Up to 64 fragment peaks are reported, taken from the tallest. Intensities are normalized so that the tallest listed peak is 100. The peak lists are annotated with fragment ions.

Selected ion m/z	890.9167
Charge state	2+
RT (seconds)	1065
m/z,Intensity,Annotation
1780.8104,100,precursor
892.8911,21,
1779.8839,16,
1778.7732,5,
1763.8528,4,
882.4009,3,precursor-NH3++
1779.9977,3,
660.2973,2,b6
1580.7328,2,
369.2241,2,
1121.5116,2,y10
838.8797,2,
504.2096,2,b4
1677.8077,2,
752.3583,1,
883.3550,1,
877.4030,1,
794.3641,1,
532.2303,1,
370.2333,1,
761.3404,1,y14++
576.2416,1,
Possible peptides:
* KMEDGVGC(+57.02)LE(+14.02)TAEEAK	long shot
* KMEDGVGC(+57.02)LETAE(+14.02)EAK	long shot
* KMEDGVGC(+57.02)LETAEE(+14.02)AK	long shot
The fragments leave the site open.
Measured neutral mass: 1779.819 Da

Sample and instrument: The origin of the sample is Mus musculus. Sample details: material: bone marrow myeloma cells; treatment: immunoprecipitation with anti-YBX1 antibody; extract: YBX1 immunoprecipitate, in-gel trypsin digest. The proteins were cleaved with trypsin. Instrument = Q Exactive HF; fragmentation = CID.